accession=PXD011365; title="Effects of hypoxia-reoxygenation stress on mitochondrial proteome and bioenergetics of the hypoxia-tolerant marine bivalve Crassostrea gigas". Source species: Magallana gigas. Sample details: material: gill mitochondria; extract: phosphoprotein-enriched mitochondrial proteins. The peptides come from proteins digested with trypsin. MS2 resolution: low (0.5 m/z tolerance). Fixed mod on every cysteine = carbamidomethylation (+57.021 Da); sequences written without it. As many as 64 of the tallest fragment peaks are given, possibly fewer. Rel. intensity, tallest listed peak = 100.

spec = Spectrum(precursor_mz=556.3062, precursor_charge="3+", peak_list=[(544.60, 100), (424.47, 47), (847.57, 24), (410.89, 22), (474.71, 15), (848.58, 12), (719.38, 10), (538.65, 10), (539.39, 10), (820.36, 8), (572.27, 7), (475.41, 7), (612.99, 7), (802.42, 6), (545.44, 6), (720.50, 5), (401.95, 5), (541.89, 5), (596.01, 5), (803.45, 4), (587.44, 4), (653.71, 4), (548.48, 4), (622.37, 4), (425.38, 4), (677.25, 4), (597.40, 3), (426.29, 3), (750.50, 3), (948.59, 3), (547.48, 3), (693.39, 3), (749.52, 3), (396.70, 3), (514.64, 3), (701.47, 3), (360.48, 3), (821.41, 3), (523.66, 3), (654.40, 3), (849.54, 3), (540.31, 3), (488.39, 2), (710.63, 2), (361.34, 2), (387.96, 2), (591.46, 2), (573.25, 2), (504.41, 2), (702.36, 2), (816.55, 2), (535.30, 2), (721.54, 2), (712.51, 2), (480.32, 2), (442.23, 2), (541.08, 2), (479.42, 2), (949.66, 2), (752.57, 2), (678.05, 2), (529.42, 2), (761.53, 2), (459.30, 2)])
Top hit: QTNDIFTPYLITIK (99%)
Elemental formula: C78H123N17O23
Calculated monoisotopic mass: 1665.8978 Da
Mass error: -0.6 ppm
Matched intensity: 43%
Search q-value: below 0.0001
Observed mass: 1665.897 Da
Peak labels:
m/z 410.89: b7^2
m/z 424.47: y7^2
m/z 474.71: y8^2
m/z 539.39: y9-H2O^2
m/z 548.48: y9^2
m/z 572.27: b5
m/z 573.25: b5 iso1
m/z 587.44: y5
m/z 719.38: b6
m/z 720.50: b6 iso1
m/z 750.50: y6
m/z 802.42: b7-H2O
m/z 820.36: b7
m/z 821.41: b7 iso1
m/z 847.57: y7
m/z 848.58: y7 iso1
m/z 948.59: y8
m/z 949.66: y8 iso1